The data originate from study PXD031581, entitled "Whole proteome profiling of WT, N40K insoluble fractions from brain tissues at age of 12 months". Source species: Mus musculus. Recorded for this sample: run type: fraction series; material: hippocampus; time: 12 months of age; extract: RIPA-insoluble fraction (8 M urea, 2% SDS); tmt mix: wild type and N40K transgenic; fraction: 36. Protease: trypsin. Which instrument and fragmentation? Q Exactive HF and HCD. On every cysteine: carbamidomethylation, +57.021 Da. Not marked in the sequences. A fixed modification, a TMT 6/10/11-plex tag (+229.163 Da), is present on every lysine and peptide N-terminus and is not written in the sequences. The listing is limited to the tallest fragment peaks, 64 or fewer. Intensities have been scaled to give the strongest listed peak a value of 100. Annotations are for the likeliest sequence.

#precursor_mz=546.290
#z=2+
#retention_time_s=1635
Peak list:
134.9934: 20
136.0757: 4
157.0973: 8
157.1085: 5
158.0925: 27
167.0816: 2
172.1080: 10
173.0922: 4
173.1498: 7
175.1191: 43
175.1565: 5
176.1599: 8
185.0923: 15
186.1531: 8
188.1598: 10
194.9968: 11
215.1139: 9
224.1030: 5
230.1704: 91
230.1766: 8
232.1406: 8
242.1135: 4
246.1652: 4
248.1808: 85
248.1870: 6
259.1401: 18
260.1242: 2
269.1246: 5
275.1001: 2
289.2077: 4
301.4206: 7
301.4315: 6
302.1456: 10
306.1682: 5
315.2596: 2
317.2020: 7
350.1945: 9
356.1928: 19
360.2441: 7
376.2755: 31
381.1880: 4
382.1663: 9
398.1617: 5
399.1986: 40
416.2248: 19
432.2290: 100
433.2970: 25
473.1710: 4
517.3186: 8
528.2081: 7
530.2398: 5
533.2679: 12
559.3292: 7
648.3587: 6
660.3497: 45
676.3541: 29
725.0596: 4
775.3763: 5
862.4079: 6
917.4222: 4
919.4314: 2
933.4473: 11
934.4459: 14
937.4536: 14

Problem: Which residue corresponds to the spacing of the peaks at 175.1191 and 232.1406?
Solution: Gap of 57.0215 observed, consistent with residue mass 57.0215 for glycine (G).

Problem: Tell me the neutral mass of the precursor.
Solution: 1090.565 Da, i.e. (m/z − 1.00728) × 2.

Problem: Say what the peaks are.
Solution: {"y1-H2O": 157.1085, "y1-NH3": 158.0925, "y1": 175.1191, "y2-NH3": 215.1139, "PSG-H2O internal": 224.1030, "cleaved tag": 230.1704, "y2": 232.1406, "PSG internal": 242.1135, "a1": 289.2077, "y3-NH3": 302.1456, "b1": 317.2020, "y4-NH3": 399.1986, "y4": 416.2248, "b2": 432.2290, "a3": 517.3186, "y5-NH3": 530.2398, "a4": 648.3587, "y6": 660.3497, "b4": 676.3541, "y7": 775.3763}

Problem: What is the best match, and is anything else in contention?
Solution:
1. SDIMPSGR | 98%